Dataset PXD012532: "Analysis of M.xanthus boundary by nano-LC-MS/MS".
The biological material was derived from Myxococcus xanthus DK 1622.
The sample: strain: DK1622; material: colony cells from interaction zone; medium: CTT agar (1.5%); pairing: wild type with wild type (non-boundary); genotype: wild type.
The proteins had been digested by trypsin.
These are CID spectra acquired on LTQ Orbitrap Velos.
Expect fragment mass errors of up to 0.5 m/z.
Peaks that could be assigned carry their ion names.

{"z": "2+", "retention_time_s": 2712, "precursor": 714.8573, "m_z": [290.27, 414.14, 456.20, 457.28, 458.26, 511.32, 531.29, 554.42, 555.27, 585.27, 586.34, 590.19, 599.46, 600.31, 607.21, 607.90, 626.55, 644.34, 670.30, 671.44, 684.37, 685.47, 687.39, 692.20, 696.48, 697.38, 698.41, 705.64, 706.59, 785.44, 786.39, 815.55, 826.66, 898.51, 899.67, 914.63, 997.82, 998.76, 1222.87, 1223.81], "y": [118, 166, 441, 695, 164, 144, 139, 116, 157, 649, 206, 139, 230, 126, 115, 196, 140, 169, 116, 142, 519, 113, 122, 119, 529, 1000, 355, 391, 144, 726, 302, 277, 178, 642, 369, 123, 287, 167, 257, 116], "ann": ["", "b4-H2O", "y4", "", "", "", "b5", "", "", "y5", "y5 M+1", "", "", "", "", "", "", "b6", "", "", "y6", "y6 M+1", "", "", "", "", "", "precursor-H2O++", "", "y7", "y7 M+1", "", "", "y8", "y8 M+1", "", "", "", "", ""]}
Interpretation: NTSEVLTVEGSHR
Estimated probability: 0.99
Mods: none; Chemical formula: C58H97N19O23; Calculated monoisotopic mass: 1427.7005 Da; Error: -0.3 ppm; Source protein: Imidazolonepropionase (hutI, Q1D4A5); Protein's organism: Myxococcus xanthus